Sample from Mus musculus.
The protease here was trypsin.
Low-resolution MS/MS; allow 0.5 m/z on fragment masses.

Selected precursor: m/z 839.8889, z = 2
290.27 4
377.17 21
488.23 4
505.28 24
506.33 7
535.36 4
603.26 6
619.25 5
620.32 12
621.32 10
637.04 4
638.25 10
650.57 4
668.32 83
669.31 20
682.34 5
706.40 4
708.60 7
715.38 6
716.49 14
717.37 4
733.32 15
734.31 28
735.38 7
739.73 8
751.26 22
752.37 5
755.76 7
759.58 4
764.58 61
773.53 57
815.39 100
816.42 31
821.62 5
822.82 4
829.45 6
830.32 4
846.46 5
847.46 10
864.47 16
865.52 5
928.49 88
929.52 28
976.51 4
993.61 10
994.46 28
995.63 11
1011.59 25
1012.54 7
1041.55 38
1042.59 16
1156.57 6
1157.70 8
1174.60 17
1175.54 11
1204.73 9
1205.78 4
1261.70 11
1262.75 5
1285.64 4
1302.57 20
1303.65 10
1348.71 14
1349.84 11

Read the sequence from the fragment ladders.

The neutral mass is 1677.763 Da for the 2+ precursor at m/z 839.8889.

y-ion series, C-terminus onward, starting at 19.018 (water plus a proton):
y2 290.27: +271.25 = a gap consistent with D + R
y3 377.17: +86.90 = S
y4 505.28: +128.11 = K/Q
y5 668.32: +163.04 = Y
y6 815.39: +147.07 = F
y7 928.49: +113.10 = L/I
y8 1041.55: +113.06 = L/I
y9 1204.73: +163.18 = Y
y10 1261.70: +56.97 = G
y11 1348.71: +87.01 = S
Interval from the last y ion to the full peptide (MH+): 330.06 = residues left unassigned

Series: b; read from: N-terminus; start: a proton (1.007):
b? 638.25: +637.24 = residues left unassigned
b? 751.26: +113.01 = L/I
b? 864.47: +113.21 = L/I
b? 1011.59: +147.12 = F
b? 1174.60: +163.01 = Y
b? 1302.57: +127.97 = K/Q
How far from the last b ion to MH+ minus water? 358.19 = residues left unassigned

Partial sequence: (330.06 Da)SGYLLFY(K/Q)S(271.25 Da). L is written for L/I.

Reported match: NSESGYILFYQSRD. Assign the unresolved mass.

330.06 = NSE (calculated 330.118)
271.25 = RD (calculated 271.128)
The whole peptide comes to 1677.763 Da, against 1677.763 measured.

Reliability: secure, 99%
Interpreted peaks:
y2 290.27
y3 377.17
y4 505.28
y5 668.32
y6 815.39
y7 928.49
y8 1041.55
y9 1204.73
y10 1261.70
y11 1348.71
y12 2+ 739.73
b6 638.25
b7 751.26
b8 864.47
b9 1011.59
b10 1174.60
b11 1302.57
b13 2+ 773.53
y4-NH3 488.23
b6-H2O 620.32
b7-H2O 733.32
b7-NH3 734.31
b8-H2O 846.46
b8-NH3 847.46
b9-NH3 994.46
b10-H2O 1156.57
b10-NH3 1157.70
b11-NH3 1285.64
b13-H2O 2+ 764.58
y4 13C 506.33
y5 13C 669.31
b7-NH3 13C 735.38
b7 13C 752.37
y6 13C 816.42
b8 13C 865.52
y7 13C 929.52
b9-NH3 13C 995.63
b9 13C 1012.54
y8 13C 1042.59
b10 13C 1175.54
y9 13C 1205.78
y10 13C 1262.75
b11 13C 1303.65
y11 13C 1349.84